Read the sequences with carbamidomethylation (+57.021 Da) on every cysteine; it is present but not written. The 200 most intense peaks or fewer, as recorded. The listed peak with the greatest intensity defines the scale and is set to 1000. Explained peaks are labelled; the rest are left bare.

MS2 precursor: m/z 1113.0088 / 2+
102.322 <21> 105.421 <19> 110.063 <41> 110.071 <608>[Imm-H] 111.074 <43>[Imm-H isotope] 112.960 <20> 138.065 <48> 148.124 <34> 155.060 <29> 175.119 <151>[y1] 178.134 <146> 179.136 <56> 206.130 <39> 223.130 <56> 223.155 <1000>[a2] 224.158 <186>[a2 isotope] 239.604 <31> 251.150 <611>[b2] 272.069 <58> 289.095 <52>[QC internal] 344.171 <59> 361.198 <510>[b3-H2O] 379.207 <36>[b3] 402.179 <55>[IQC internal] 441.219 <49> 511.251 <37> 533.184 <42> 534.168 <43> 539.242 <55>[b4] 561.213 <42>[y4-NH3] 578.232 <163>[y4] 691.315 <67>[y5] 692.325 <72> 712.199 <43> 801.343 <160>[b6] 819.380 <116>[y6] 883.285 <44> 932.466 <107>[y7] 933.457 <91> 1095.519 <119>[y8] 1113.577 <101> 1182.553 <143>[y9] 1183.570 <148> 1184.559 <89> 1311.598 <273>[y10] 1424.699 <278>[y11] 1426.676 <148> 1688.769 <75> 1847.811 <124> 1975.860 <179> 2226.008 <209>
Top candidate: HIQCFDLESYLQLNCER (confidence 99%)
Mods: only the fixed ones
Elemental formula: C95H145N27O31S2
Calculated monoisotopic mass: 2224.0041 Da
Explained intensity: 69%
Order not shown by the fragments: H1-I2, F5-D6, N14-E16

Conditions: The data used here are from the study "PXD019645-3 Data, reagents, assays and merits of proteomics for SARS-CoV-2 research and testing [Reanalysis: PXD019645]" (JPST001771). Recorded for this sample: material: cells. Digestion of the proteins employed trypsin. Recorded on Orbitrap Fusion Lumos.